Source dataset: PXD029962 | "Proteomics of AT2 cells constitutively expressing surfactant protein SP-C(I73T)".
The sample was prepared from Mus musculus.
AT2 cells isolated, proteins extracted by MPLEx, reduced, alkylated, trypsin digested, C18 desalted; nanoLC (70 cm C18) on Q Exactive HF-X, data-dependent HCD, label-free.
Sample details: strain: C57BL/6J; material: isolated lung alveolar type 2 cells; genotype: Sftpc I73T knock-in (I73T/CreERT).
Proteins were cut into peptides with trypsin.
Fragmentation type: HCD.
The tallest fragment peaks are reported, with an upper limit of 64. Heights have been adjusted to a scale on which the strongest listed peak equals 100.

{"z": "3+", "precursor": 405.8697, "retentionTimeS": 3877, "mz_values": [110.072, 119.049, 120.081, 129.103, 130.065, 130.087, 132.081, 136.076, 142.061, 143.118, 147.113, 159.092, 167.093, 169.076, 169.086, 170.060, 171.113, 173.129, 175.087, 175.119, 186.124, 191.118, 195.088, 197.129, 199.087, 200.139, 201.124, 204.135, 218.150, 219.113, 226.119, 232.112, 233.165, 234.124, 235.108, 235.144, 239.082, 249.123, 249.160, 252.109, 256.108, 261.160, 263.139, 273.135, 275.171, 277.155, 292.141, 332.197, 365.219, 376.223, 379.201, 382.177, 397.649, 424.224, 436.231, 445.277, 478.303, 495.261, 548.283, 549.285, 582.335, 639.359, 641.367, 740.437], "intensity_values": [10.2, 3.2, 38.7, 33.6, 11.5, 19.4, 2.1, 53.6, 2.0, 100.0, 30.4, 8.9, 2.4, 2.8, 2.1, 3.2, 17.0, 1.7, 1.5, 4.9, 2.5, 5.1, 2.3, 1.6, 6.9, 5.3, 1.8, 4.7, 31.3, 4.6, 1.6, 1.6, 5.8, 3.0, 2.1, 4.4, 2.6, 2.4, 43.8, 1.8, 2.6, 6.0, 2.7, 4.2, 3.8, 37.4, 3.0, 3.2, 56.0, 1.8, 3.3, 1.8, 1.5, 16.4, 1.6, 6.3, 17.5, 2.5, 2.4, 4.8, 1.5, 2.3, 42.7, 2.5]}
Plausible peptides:
- NWFEGHGLAGK: 99%
Mods: none; Elemental formula: C56H78N16O15; Calculated monoisotopic mass: 1214.5833 Da; Precursor error: +3.3 ppm; Share of listed intensity explained: 23%; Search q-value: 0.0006; Protein: Protein unc-45 homolog A (Unc45a, Q99KD5); Organism: Mus musculus; Order taken from the database: N1-E4, G7-L8
Assignments: 110.07 (imm. H), 120.08 (imm. F), 129.10 (y1-H2O), 130.09 (y1-NH3), 147.11 (y1), 159.09 (imm. W), 186.12 (y2-H2O), 204.14 (y2), 273.14 (a2), 275.17 (y3), 445.28 (y5), 582.34 (y6), 639.36 (y7)
Likely also present: AVYIFAK [z=2] - 171.11 (b2), 218.15 (y2), 365.22 (y3), 478.30 (y4), 641.37 (y5), 740.44 (y6)